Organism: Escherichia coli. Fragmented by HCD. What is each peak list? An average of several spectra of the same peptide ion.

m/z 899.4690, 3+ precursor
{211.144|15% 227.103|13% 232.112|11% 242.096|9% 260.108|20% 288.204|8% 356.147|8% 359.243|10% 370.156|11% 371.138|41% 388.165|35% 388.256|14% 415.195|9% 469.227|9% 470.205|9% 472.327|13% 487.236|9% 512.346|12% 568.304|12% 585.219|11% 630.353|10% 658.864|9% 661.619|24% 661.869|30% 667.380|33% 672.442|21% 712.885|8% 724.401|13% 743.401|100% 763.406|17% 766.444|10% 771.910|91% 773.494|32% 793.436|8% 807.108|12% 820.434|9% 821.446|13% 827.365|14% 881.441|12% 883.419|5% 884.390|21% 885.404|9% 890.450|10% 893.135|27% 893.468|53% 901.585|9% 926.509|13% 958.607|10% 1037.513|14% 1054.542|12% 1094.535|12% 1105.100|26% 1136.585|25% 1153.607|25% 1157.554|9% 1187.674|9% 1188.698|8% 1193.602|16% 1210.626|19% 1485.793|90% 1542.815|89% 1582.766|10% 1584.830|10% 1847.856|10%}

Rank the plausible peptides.
QMQVGGK(cm)DPLVPEENDKTTVIALR
Assignment confidence: very high

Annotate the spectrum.
int. PL = 211.14, int. PE = 227.10, a2 = 232.11, b2-H2O = 242.10, b2 = 260.11, y2 = 288.20, int. PEE = 356.15, y3 = 359.24, b3-H2O = 370.16, b3-NH3 = 371.14, b3 = 388.17, b4-H2O = 469.23, b4-NH3 = 470.21, y4 = 472.33, b4 = 487.24, int. PEEND = 585.22, y11++ = 630.35, y6 = 672.44, y13++ = 743.40, y7 = 773.49, b8-H2O = 884.39, b8-H2O M+1 = 885.40, precursor-H2O+++ = 893.47, y8 = 901.59, b10-H2O = 1094.54, b11-H2O = 1193.60, y13 = 1485.79

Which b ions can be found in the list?
b2, b3 and b4.

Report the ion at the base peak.
m/z 743.401 = y13++; the last 13 residues (PEENDKTTVIALR), charge 2+.

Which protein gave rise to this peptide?
DNA-directed RNA polymerase subunit omega (rpoZ, P0A800), residues 29 to 52.